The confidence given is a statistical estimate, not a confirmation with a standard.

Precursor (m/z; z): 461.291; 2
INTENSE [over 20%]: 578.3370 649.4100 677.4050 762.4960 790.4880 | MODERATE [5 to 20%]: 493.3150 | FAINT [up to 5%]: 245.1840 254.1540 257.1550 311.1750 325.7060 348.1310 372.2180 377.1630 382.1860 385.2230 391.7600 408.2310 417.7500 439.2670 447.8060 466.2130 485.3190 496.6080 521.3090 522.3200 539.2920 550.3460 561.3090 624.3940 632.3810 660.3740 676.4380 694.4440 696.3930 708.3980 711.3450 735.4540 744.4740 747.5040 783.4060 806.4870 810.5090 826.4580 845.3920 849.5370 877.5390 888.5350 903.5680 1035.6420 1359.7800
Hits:
- RPGPIGVLL (high, 99%)
Modifications: none | Explained intensity: 85% | Backbone bonds with an ion: 7 of 8 | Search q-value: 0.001 | Protein: Tight junction protein 2 (TJP2, Q9UDY2) | Observed mass: 920.567 Da
Explained peaks: {"y2": 245.1840, "b2": 254.1540, "b3": 311.1750, "b4": 408.2310, "a5": 493.3150, "b5": 521.3090, "b5 13C": 522.3200, "a6": 550.3460, "b6-NH3": 561.3090, "b6": 578.3370, "a7": 649.4100, "b7-NH3": 660.3740, "b7": 677.4050, "a8": 762.4960, "b8": 790.4880}

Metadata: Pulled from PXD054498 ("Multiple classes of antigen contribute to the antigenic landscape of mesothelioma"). The sample material stems from Homo sapiens. Conditions of this sample: material: pleural effusion cells; clinical group: epithelioid malignant pleural mesothelioma; extract: HLA class I peptides (W6/32 immunoprecipitation). Enzyme: none (no digestion step). Mass spectrometer: Bruker Daltonics timsTOF series.